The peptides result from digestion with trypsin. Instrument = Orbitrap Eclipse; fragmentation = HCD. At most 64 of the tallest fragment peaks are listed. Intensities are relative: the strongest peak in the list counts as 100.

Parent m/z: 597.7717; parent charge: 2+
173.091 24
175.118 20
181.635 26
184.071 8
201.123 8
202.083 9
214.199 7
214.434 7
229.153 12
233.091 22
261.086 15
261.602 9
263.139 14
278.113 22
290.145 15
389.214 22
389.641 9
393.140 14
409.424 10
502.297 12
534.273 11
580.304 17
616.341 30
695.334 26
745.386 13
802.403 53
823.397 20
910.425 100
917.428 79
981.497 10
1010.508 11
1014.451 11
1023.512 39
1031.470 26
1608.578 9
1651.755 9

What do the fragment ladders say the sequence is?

Precursor neutral mass is 1193.529 Da (m/z 597.7717, charge state 2+).

y series from the C-terminal end, starting value H2O + H+ (19.018):
y1 175.118: +156.100 = R
y2 290.145: +115.027 = D
y3 389.214: +99.069 = V
y4 502.297: +113.083 = L/I
y5 616.341: +114.044 = N
y6 745.386: +129.045 = E
y7 802.403: +57.017 = G
y8 917.428: +115.025 = D
y9 1031.470: +114.042 = N
Intact peptide (MH+) less the final y ion: 163.07 = Y

In the b series, reading runs from the N-terminus and begins at a proton (1.007):
b2 278.113: +277.106 = a gap consistent with N + Y
b3 393.140: +115.027 = D

Record: peptide YNDGENLVDR, matched; mass 1193.531 Da, calculated. Note that the steps do not separate L from I.

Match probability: 99%
Assigned peaks:
m/z 175.118: y1 +R
m/z 290.145: y2 +D
m/z 389.214: y3 +V
m/z 502.297: y4 +L
m/z 616.341: y5 +N
m/z 745.386: y6 +E
m/z 802.403: y7 +G
m/z 917.428: y8 +D
m/z 1031.470: y9 +N
m/z 278.113: b2 +YN
m/z 393.140: b3 +D
m/z 1014.451: y9-17
m/z 261.086: b2-17